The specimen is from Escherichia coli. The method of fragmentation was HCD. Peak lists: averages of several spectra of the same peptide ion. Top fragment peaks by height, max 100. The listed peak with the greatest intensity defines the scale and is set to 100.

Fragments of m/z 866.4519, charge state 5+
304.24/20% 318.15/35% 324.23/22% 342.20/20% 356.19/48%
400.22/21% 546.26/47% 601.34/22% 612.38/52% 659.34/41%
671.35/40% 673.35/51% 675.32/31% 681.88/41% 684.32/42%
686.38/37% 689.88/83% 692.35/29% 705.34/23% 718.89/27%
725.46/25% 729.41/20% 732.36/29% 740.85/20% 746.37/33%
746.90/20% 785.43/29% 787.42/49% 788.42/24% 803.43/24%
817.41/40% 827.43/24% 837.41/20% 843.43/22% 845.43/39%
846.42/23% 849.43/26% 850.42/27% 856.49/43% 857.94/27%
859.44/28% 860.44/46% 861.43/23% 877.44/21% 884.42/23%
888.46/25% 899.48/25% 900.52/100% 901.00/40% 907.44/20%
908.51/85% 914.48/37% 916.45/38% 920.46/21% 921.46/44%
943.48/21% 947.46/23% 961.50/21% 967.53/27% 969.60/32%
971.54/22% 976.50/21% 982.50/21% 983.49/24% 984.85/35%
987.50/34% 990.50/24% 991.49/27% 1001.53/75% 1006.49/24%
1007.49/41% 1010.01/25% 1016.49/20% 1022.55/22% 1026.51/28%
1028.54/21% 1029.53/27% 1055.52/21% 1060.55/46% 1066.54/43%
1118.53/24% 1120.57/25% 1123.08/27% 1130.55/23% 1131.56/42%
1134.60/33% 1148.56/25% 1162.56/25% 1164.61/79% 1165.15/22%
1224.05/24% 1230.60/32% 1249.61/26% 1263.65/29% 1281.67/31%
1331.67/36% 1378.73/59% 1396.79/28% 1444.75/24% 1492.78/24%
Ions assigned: 785.43 = y7 | 1281.67 = y12 | 1378.73 = y13 | 689.88 = y13²⁺ | 1492.78 = y14 | 746.90 = y14²⁺ | 803.43 = y15²⁺ | 908.51 = y17²⁺ | 671.35 = b6 | 1263.65 = y12-H2O | 899.48 = y17-H2O²⁺ | 982.50 = b10-H2O | 983.49 = b10-NH3 | 1130.55 = b11-NH3 | 1230.60 = b12-H2O | 1444.75 = b14-H2O
Sequences that fit:
  LTVEDLTGGNFTITNGGVFGSLMSTPIINPPQSAILGM[Oxidation]HAIK	0.60